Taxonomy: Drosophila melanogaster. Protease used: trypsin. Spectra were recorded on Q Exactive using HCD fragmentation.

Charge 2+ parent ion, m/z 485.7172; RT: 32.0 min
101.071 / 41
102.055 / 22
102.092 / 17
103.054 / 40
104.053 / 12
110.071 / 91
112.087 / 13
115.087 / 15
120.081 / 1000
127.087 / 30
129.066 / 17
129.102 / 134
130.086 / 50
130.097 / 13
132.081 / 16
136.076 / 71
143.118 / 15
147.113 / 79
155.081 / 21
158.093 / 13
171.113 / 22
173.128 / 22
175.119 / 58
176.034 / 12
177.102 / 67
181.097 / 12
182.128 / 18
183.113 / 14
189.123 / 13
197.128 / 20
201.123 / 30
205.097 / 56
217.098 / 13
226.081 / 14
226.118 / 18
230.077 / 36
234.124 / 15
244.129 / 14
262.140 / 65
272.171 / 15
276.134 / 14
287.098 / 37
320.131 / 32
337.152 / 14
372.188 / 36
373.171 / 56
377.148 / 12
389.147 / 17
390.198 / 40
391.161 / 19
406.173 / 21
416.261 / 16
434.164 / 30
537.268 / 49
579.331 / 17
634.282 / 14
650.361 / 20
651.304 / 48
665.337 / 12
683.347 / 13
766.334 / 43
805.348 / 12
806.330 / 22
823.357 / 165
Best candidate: FGDNFQDK
How sure: 99%
Modifications: none | Formula: C43H59N11O15 | Explained intensity: 72% | Bond coverage: 7 of 7 | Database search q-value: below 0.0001 | From protein: LD23647p (Dmel\CG5787, Q9VK59) | Residues: 122-129
Labelled peaks: immonium Q at 101.071; immonium F at 120.081; y1-18 at 129.102; y1-17 at 130.086; y1 at 147.113; a2 at 177.102; b2 at 205.097; internal-DN at 230.077; y2-18 at 244.129; y2 at 262.140; internal-FQ at 276.134; internal-GDN at 287.098; y3-18 at 372.188; y3-17 at 373.171; internal-DNF at 377.148; y3 at 390.198; internal-FQD at 391.161; a4 at 406.173; b4 at 434.164; y4 at 537.268; y5-17 at 634.282; y5 at 651.304; y6 at 766.334; y7-18 at 805.348; y7-17 at 806.330; y7 at 823.357